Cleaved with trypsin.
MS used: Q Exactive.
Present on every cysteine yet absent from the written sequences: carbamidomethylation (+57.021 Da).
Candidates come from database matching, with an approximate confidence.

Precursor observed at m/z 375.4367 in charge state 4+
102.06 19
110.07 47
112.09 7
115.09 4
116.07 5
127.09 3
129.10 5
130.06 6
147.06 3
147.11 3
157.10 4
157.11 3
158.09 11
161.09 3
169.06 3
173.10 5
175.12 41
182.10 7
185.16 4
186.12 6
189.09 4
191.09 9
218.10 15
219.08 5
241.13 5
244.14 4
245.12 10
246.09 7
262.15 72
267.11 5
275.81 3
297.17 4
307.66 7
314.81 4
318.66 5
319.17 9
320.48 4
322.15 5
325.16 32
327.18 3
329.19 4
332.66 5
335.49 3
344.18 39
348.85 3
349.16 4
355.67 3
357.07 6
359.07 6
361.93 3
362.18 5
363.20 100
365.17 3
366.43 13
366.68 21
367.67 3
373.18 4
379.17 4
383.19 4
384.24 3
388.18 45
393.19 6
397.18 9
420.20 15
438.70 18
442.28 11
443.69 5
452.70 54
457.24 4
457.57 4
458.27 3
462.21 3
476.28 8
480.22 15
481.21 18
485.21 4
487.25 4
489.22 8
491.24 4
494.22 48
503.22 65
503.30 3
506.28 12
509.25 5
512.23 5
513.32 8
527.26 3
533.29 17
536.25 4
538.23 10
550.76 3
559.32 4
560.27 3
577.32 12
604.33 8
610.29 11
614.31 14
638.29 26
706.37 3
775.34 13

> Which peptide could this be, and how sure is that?
#1 EGRPSEHETLTSR (prob. 0.99)

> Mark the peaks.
[(102.06, "a_1"), (110.07, "imm H"), (112.09, "imm R-NH3"), (157.11, "y_1-H2O"), (158.09, "y_1-NH3"), (161.09, "internal TS-CO"), (169.06, "b_2-H2O"), (173.10, "y_3-H2O++"), (175.12, "y_1"), (182.10, "y_3++"), (189.09, "internal TS"), (244.14, "y_2-H2O"), (245.12, "y_2-NH3"), (262.15, "y_2"), (267.11, "internal EH"), (325.16, "b_3-H2O"), (344.18, "internal ETL"), (363.20, "y_3"), (388.18, "b_7-H2O++"), (397.18, "b_7++"), (452.70, "b_8-H2O++"), (457.24, "y_12+++"), (457.57, "y_12+++ M+1"), (458.27, "y_4-H2O"), (476.28, "y_4"), (503.22, "b_9-H2O++"), (509.25, "b_5-H2O"), (512.23, "b_9++"), (527.26, "b_5"), (559.32, "y_5-H2O"), (610.29, "b_11-H2O++"), (638.29, "b_6-H2O"), (706.37, "y_6"), (775.34, "b_7-H2O")]

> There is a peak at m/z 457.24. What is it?
m/z: 457.24 | Ion: y_12+++ | Description: the last 12 residues (GRPSEHETLTSR), charge 3+

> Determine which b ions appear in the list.
b5, b7 and b9.